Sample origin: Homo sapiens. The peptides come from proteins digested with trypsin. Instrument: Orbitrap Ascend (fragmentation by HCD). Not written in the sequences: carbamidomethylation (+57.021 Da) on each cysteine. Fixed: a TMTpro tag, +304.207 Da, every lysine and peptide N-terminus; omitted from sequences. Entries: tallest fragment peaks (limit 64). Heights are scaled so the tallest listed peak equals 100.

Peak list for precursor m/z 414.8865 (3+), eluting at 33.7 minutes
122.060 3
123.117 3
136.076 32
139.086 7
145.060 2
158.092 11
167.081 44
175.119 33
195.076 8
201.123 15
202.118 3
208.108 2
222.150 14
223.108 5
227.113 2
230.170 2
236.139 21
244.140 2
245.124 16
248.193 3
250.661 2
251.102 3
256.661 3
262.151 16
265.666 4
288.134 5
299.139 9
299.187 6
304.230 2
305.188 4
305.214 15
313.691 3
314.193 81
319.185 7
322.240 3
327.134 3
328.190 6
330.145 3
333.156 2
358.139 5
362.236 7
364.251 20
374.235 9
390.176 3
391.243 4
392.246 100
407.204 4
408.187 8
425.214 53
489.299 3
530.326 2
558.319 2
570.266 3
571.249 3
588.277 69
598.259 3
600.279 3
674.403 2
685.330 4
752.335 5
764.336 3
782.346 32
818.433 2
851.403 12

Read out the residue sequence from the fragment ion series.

Precursor m/z 414.8865 at 3+ works out to 1241.638 Da neutral mass.

We read the y series from the C-terminus, starting from water plus a proton (19.018):
y1 175.119: +156.101 = R
y2 262.151: +87.032 = S
y3 425.214: +163.063 = Y
y4 588.277: +163.063 = Y
y5 685.330: +97.053 = P
y 851.403: +166.073 = residues left unassigned
Gap from the last y ion to MH+: 391.24 = S with the terminal +304.21

b series | from N-terminus | start H+ (1.007):
b1 392.246: +391.239 = S with the terminal +304.21
b2 489.299: +97.053 = P
b3 558.319: +69.020 = S(-18.01)
b5 818.433: +260.114 = a gap that could be L/I + M(+15.99), or P + Y
Last b ion to MH+ minus water: 406.20 = residues left unassigned

The peptide comes out as SPS(-18.01)PYYSR, calculated mass 1241.637 Da.

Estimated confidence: probable
What each peak is: 136.076: imm. Y, 139.086: internal PS(-18.01)-28, 158.092: y1-17, 167.081: internal PS(-18.01), 175.119: y1, 223.108: internal YS-28, 244.140: y2-18, 245.124: y2-17, 251.102: internal YS, 262.151: y2, 299.139: internal YY-28, 305.214: intact tag, 327.134: internal YY, 330.145: internal S(-18.01)PY, 364.251: a1, 392.246: b1, 407.204: y3-18, 408.187: y3-17, 425.214: y3, 489.299: b2, 530.326: a3, 558.319: b3, 570.266: y4-18, 571.249: y4-17, 588.277: y4, 685.330: y5, 818.433: b5, 851.403: y7